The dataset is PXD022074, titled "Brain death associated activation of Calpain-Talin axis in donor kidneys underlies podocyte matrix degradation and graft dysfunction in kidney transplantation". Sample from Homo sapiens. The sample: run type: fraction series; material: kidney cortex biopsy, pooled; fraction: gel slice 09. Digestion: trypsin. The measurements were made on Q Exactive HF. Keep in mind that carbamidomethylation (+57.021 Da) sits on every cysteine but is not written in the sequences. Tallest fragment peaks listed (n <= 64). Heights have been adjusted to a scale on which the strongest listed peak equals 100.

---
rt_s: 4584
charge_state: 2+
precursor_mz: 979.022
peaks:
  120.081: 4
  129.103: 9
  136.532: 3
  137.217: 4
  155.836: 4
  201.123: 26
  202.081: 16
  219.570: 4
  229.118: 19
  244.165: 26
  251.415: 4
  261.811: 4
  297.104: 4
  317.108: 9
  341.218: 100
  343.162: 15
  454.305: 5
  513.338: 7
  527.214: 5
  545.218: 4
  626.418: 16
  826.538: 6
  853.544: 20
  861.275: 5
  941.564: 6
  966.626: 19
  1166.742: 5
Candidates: {"DLNSDMDSILASLKLPPK": "very high"}
PTMs: none
Chemical formula: C85H145N21O29S
Intensity explained: 80%
Backbone bonds with an ion: 9 of 17
Observed mass: 1956.029 Da
Order taken from the database: D1-L2, S4-D5, M6-D7, S8-I9, A11-K14, P17-K18
Peaks accounted for: 129.103 (y1-H2O), 201.123 (a2), 202.081 (int(NS)), 229.118 (b2), 244.165 (y2), 317.108 (int(NSD)), 341.218 (y3), 343.162 (b3), 454.305 (y4), 527.214 (b5-H2O), 545.218 (b5), 853.544 (y8), 966.626 (y9), 1166.742 (y11)